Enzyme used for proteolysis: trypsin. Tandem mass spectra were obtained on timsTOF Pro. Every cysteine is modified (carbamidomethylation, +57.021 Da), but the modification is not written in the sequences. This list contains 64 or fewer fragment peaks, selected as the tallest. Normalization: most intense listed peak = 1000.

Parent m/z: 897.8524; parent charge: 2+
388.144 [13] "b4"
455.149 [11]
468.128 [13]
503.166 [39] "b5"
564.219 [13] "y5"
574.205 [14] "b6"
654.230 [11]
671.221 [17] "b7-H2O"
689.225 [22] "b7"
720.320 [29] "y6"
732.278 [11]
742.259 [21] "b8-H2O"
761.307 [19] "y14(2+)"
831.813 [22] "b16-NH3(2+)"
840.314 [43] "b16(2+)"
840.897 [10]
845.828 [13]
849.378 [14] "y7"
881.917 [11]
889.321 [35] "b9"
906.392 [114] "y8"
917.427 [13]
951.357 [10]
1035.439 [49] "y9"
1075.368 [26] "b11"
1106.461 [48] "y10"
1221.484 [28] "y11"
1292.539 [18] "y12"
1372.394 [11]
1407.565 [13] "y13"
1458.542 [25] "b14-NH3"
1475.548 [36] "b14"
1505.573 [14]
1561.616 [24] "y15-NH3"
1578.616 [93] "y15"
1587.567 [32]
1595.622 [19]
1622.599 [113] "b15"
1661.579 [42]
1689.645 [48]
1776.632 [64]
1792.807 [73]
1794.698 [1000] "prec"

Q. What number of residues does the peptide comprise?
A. 17 amino acid residues.

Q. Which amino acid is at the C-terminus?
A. That is proline (P).

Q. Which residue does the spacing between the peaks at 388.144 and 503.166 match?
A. With a residue mass of 115.027, aspartate (D) matches the gap of 115.022.

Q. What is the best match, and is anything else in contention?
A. DTGNDADAEGEREDFGP
Confidence: 99%

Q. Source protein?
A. Core Histone H2A/H2B/H3 domain-containing protein (PDIGIT_LOCUS6297, A0A9W4XIJ8), residues 273 to 289.